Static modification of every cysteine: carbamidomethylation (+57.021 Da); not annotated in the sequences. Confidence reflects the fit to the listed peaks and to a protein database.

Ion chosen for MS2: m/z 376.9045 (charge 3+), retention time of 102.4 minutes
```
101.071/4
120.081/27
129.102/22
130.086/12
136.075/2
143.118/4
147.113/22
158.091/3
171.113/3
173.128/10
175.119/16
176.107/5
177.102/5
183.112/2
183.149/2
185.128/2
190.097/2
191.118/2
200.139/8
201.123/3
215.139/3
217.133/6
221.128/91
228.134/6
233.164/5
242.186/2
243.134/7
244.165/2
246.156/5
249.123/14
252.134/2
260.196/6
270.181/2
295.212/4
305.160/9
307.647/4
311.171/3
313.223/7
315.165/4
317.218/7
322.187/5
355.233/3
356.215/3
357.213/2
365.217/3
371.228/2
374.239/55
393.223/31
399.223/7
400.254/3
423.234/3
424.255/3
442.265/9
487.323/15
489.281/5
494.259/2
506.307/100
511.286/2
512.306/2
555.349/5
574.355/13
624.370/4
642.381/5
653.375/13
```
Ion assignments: 147.113 y1 | 260.196 y2 | 317.218 y3 | 374.239 y4 | 487.323 y5 | 244.165 y5++ | 574.355 y6 | 200.139 b2 | 313.223 b3 | 442.265 b4 | 555.349 b5 | 642.381 b6 | 129.102 y1-H2O | 130.086 y1-NH3 | 242.186 y2-H2O | 357.213 y4-NH3 | 183.112 b2-NH3 | 295.212 b3-H2O | 424.255 b4-H2O | 624.370 b6-H2O | 371.228 precursor-NH3+++ | 228.134 internal LGG | 315.165 internal SLGG | 356.215 internal LEL
Match: AKLELSLGGIK [near certain, 99%]
Mods: none
Formula: C51H93N13O15
Calculated mass: 1127.6914 Da
Share of listed intensity explained: 34%
Cleavages seen: 9 of 10
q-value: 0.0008
Measured neutral mass: 1127.692 Da
Stretches of unproven order: A1-K2

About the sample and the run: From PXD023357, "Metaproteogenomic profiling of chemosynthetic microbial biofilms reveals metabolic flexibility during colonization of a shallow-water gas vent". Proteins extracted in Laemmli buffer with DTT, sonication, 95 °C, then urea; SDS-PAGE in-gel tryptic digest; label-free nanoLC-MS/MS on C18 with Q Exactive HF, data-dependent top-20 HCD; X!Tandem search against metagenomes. Sample conditions: organism: microbial mat metagenome (Epsilon- and Gammaproteobacteria); material: filamentous microbial biofilm; setting: shallow-water marine gas vent, about 3 m depth; extract: total protein, Laemmli buffer and urea, in-gel trypsin digest; method: label-free nanoLC-MS/MS, C18, Q Exactive HF, data-dependent acquisition. For digestion, trypsin was used.